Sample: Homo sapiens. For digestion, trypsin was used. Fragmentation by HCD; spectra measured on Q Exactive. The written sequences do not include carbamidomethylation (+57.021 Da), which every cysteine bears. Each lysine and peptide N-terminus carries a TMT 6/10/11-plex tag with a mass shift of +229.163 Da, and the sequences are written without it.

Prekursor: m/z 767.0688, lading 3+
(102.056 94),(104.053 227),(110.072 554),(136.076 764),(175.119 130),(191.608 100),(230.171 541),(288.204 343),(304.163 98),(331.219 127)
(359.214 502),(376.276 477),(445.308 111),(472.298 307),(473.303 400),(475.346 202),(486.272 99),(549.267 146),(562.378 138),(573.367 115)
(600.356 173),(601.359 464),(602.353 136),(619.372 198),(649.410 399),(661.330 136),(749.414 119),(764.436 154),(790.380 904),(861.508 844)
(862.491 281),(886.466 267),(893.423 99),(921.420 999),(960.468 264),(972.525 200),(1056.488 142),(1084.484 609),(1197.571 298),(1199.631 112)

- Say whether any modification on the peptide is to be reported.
  None to report.

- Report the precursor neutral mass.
  2298.185 Da. Working: subtract the proton mass 1.00728 from the m/z, then multiply by 3.

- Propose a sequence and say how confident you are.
  GGETSEMYLIQPDSSVK
Conf.: 0.99
Other contenders: none

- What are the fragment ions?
    921.420 b7
  790.380 b6
  136.076 imm(Y)
  1084.484 b8
  230.171 cleaved tag
  376.276 y1
  649.410 y4
  1197.571 b9
  104.053 imm(M)
  475.346 y2
  972.525 y7-17
  764.436 y5
  1056.488 a8
  562.378 y3
  486.272 y7-18^2+
  893.423 a7
  102.056 imm(E)

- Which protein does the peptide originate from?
  Fibrinogen beta chain (FGB, P02675), residues 248 to 264.